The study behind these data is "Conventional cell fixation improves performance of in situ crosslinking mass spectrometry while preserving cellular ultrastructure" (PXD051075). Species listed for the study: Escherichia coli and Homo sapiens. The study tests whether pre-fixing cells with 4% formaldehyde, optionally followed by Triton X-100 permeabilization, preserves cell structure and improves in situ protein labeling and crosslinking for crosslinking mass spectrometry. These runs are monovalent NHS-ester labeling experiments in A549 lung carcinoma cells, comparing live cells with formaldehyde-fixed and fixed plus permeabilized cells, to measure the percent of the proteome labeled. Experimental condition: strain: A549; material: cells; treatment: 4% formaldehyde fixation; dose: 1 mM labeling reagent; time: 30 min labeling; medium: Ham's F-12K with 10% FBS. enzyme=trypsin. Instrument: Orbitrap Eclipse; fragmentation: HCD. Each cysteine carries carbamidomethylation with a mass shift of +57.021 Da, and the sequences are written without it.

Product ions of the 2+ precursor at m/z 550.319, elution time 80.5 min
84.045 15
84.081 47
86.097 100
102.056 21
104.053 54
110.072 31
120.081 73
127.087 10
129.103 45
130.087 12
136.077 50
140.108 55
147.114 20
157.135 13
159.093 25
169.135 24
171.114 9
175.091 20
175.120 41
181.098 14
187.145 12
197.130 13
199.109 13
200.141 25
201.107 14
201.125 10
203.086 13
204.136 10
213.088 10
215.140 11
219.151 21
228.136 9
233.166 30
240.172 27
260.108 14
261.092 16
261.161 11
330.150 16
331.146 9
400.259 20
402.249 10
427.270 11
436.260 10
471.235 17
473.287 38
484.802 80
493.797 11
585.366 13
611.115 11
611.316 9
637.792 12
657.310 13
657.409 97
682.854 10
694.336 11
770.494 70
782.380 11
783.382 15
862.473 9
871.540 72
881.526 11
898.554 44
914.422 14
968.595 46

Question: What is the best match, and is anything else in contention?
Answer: MPTLK(+56.03)ANIR
Match confidence: strong

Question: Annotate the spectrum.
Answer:
immonium L/I	86.097
immonium M	104.053
y1	175.120
a2	201.107
b3	330.150
y3	402.249
y7-H2O++	427.270
y4	473.287
y8++	484.802
y5	657.409
y6	770.494
y7	871.540
y8	968.595

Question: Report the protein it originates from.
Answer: U4/U6 small nuclear ribonucleoprotein Prp3 (PRPF3, O43395, Homo sapiens), residues 278 to 286.

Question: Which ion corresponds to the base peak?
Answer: The peak at m/z 86.097 comes from immonium L/I, that is, the immonium ion of leucine or isoleucine.